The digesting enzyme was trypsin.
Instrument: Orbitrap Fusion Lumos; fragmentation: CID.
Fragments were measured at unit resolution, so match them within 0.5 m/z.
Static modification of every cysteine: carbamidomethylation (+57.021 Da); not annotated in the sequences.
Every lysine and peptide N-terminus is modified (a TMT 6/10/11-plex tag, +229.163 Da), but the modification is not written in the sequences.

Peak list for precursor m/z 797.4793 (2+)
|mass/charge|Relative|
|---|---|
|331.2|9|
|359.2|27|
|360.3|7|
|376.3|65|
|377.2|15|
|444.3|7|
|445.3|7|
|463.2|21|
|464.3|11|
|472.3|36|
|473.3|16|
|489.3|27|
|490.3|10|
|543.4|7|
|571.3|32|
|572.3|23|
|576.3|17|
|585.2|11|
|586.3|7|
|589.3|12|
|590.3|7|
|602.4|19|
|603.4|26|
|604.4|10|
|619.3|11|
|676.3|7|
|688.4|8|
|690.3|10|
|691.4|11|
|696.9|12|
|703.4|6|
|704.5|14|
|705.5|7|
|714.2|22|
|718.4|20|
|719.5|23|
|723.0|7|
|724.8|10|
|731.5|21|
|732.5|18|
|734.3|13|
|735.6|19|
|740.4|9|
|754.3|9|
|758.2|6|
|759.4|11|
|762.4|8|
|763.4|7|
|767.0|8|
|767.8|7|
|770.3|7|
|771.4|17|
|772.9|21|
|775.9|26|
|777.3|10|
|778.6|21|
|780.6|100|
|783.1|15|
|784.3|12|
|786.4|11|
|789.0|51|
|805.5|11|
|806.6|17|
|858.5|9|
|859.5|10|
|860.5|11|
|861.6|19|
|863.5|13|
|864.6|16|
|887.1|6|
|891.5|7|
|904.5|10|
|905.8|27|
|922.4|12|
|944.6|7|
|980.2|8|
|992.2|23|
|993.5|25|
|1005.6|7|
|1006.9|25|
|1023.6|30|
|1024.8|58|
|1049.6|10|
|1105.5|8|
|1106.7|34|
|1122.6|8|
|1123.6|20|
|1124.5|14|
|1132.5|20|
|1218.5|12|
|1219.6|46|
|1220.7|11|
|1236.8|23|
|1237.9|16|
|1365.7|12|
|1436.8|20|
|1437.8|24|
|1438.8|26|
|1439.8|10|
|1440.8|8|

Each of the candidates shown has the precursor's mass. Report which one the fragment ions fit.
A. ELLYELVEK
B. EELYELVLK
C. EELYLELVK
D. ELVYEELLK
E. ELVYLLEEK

Candidate D, ELVYEELLK.

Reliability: almost certain
Peak annotations: a1 331.2, b1 359.2, b1 M+1 360.3, y1 376.3, y1 M+1 377.2, a2 444.3, b2 472.3, y2 489.3, y2 M+1 490.3, a3 543.4, b3 571.3, y3 602.4, y4 731.5, b4 734.3, y5 860.5, b5 863.5, y6-H2O 1005.6, y6 1023.6, b7 1105.5, y7 1122.6